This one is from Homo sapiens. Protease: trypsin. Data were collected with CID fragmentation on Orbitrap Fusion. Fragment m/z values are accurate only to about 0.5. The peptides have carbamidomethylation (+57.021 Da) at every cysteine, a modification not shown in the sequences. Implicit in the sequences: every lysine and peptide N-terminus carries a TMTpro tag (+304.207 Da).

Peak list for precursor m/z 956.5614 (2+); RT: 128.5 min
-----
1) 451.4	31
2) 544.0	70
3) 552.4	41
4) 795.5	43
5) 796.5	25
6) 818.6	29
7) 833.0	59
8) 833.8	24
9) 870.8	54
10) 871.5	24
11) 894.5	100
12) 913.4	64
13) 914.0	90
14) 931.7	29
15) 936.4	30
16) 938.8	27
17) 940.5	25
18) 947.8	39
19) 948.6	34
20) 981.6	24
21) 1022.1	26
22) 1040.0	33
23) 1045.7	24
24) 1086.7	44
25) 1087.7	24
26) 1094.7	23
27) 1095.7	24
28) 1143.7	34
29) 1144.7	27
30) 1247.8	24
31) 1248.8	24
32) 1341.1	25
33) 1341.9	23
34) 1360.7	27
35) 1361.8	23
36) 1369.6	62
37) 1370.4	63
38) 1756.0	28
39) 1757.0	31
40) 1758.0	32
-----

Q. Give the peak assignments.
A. 451.4 [y1]; 552.4 [y2]; 981.6 [y6]; 1094.7 [y7]; 818.6 [b5]; 931.7 [b6]; 1045.7 [b7]; 1360.7 [b10]; 1247.8 [b9 or y9-NH3]; 947.8 [parent-H2O(2+)]; 1361.8 [b10 13C]

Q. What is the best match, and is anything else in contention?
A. QSQGILNAMITK
Assignment confidence: firm
Alternatives: none found

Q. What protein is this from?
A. HAUS augmin-like complex subunit 3 (HAUS3, Q68CZ6), residues 150 to 161.

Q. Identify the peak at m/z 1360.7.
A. The ion at m/z 1360.7 is b10, corresponding to the first 10 residues (QSQGILNAMI), charge 1+.

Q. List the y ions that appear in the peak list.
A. y1, y2, y6 and y7.

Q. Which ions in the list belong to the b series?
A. b5, b6, b7 and b10.